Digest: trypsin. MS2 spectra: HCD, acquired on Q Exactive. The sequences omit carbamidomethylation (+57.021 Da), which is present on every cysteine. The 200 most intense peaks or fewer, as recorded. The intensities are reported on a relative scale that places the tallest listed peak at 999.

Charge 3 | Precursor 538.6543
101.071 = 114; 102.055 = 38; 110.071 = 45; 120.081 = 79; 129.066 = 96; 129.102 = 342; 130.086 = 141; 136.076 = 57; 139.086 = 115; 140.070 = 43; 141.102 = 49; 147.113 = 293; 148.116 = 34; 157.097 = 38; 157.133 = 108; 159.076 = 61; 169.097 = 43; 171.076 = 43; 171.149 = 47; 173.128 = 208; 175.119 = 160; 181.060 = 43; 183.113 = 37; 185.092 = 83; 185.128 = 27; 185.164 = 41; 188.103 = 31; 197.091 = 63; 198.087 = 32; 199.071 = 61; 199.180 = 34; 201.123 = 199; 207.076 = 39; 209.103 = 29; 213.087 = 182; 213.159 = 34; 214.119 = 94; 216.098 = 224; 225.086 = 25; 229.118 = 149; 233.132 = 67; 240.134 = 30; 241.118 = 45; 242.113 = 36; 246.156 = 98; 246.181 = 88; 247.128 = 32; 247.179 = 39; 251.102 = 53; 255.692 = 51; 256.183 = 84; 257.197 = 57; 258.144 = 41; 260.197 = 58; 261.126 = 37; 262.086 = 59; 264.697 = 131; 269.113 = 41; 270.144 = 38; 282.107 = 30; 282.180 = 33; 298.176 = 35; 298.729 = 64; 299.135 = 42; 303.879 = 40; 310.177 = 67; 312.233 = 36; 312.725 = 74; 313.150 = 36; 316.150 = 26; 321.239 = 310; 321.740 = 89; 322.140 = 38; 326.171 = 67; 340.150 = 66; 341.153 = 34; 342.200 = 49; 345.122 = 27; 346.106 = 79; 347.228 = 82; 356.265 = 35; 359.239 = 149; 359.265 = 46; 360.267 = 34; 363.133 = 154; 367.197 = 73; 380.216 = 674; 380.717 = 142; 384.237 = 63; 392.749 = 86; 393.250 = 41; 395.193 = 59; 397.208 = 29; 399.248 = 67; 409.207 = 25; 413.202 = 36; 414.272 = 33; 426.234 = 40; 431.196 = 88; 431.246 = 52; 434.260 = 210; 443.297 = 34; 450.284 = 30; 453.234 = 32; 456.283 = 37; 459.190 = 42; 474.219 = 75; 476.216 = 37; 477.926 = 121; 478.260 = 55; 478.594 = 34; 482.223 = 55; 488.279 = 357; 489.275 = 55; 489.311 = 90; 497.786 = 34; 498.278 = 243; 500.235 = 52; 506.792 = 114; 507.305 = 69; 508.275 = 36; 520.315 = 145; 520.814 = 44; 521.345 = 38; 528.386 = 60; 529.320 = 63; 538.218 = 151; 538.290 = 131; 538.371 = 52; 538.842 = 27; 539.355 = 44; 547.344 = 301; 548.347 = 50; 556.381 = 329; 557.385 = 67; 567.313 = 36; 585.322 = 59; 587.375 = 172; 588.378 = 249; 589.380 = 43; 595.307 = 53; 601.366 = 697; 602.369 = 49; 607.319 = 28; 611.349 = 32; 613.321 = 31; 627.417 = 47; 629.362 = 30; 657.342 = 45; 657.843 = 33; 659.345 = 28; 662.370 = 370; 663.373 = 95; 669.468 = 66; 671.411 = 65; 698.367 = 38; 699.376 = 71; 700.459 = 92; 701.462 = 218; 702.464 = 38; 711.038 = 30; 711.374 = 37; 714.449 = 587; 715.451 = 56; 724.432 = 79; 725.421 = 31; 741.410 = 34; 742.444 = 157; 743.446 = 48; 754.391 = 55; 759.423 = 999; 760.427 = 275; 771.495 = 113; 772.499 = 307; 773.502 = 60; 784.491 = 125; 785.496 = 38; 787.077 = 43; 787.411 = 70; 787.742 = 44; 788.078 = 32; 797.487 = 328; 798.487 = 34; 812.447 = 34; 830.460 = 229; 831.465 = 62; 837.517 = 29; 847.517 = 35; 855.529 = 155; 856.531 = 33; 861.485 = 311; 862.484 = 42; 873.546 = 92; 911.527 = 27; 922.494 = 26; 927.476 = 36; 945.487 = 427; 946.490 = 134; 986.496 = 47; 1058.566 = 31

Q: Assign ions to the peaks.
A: 147.113 -> y1, 260.197 -> y2, 347.228 -> y3, 434.260 -> y4, 547.344 -> y5, 662.370 -> y6, 759.423 -> y7, 380.216 -> y7++, 830.460 -> y8, 945.487 -> y9, 1058.566 -> y10, 257.197 -> b2, 129.102 -> b2++, 356.265 -> b3, 443.297 -> b4, 556.381 -> b5, 669.468 -> b6, 784.491 -> b7, 392.749 -> b7++, 855.529 -> b8, 130.086 -> y1-NH3, 741.410 -> y7-H2O, 812.447 -> y8-H2O, 927.476 -> y9-H2O, 384.237 -> b7-NH3++, 837.517 -> b8-H2O, 725.421 -> b14-H2O++, 528.386 -> a5, 316.150 -> int DIS, 326.171 -> int PDI, 342.200 -> int IID, 397.208 -> int IDAP, 413.202 -> int PDIS, 500.235 -> int PDISS, 613.321 -> int PDISSL, 148.116 -> y1 iso1, 380.717 -> y7++ iso1, 393.250 -> b7++ iso1, 548.347 -> y5 iso1, 557.385 -> b5 iso1, 663.373 -> y6 iso1, 760.427 -> y7 iso1, 785.496 -> b7 iso1, 831.465 -> y8 iso1, 856.531 -> b8 iso1, 946.490 -> y9 iso1

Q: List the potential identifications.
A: KKVSIIDAPDISSLK [99%]
Looks chimeric with: TNM[+15.9949]LLELAR [z=2] - 175.119 -> y1, 216.098 -> b2, 246.156 -> y2, 359.239 -> y3, 363.133 -> b3, 476.216 -> b4, 488.279 -> y4, 601.366 -> y5, 714.449 -> y6, 861.485 -> y7